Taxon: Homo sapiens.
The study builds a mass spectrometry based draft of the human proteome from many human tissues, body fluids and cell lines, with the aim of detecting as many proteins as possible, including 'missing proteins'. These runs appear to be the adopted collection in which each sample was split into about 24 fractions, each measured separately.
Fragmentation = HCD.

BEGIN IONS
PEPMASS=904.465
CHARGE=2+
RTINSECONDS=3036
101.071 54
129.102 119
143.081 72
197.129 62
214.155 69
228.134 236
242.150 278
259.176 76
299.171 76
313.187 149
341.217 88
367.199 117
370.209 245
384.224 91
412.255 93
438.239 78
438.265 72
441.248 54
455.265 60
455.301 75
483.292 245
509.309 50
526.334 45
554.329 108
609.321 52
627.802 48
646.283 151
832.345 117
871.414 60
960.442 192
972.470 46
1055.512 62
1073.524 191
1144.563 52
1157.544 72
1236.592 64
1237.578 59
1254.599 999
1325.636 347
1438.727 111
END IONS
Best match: AAVQLAPGQTFDGEKLY 0.99
Chemical formula: C82H126N20O26
Matched intensity: 73%
Protein match: Long-chain fatty acid transport protein 5 (SLC27A5, Q9Y2P5)
Stretches of unproven order: G8-Q9, F11-D12, G13-Y17
Ion assignments:
101.071: imm(Q)
143.081: b2+
214.155: a3+
228.134: int(VQ)
242.150: b3+
299.171: int(AVQ)
313.187: int(QLA)
341.217: int(VQL)
370.209: b4+
412.255: int(AVQL)
455.301: a5+
483.292: b5+
526.334: a6+
554.329: b6+
609.321: y5+
627.802: y11++
646.283: int(PGQTFD)
871.414: y7+
972.470: y8+
1157.544: y10+
1236.592: y11-H2O+
1237.578: y11-NH3+
1254.599: y11+
1325.636: y12+
1438.727: y13+